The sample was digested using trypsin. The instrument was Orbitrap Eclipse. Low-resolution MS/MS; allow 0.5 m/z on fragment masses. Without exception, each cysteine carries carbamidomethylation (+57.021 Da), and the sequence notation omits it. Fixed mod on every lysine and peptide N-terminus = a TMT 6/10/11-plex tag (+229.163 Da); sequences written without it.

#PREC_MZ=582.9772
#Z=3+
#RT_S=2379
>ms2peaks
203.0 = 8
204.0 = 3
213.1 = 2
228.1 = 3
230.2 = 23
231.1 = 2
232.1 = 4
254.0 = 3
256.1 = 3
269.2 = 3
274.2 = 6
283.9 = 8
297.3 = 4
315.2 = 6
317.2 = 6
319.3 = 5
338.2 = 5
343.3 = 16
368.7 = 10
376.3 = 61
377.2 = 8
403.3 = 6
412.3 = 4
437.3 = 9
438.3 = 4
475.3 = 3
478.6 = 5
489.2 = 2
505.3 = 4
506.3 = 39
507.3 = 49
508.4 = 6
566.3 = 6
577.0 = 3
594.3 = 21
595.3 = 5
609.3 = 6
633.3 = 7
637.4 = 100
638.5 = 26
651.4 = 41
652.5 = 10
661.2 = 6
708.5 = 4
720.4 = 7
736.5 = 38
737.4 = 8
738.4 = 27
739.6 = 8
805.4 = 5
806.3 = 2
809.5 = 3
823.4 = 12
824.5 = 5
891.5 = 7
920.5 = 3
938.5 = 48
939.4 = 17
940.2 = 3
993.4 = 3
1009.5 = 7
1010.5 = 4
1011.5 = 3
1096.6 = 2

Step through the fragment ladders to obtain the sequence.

The neutral mass of the precursor (m/z 582.9772, 3+) is 1745.910 Da.

y ladder as read from the C-terminus, with water plus a proton (19.018) as the base:
y1 376.3: +357.3 = K(+229.16)
y2 507.3: +131.0 = M
y3 594.3: +87.0 = S
y4 651.4: +57.1 = G
y5 738.4: +87.0 = S
y6 809.5: +71.1 = A
Delta (MH+ - last y): 937.4 = residues not identified by this step

Stepping through the b ions from the N-terminus, beginning from a proton (1.007):
b1 343.3: +342.3 = L/I with the terminal +229.16
b3 637.4: +294.1 = tentatively F + F, or F + M(+15.99), or M + Y, or M(+15.99) + M(+15.99), order unknown
b4 736.5: +99.1 = V
b5 823.4: +86.9 = S
b6 938.5: +115.1 = D
b7 1009.5: +71.0 = A
b8 1096.6: +87.1 = S

Together the steps give L[gap 294.1]VSDASGSMK, with each open stretch written as its mass. Mass does not tell L from I, so L stands for either.

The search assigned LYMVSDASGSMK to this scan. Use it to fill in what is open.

- YM: calculated 294.104, observed 294.1
Peptide mass: 1745.910 Da (calculated).

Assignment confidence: confident, 99%
Peak assignments: 376.3 y1, 507.3 y2, 594.3 y3, 651.4 y4, 738.4 y5, 809.5 y6, 343.3 b1, 637.4 b3, 736.5 b4, 368.7 b4(2+), 823.4 b5, 938.5 b6, 1009.5 b7, 505.3 b7(2+), 1096.6 b8, 633.3 y4-H2O, 720.4 y5-H2O, 805.4 b5-H2O, 920.5 b6-H2O, 315.2 a1, 609.3 a3, 708.5 a4, 506.3 b2 or y8(2+), 377.2 y1+i, 508.4 y2+i, 595.3 y3+i, 638.5 b3+i, 652.5 y4+i, 737.4 b4+i, 806.3 b5-H2O+i, 824.5 b5+i, 939.4 b6+i, 1010.5 b7+i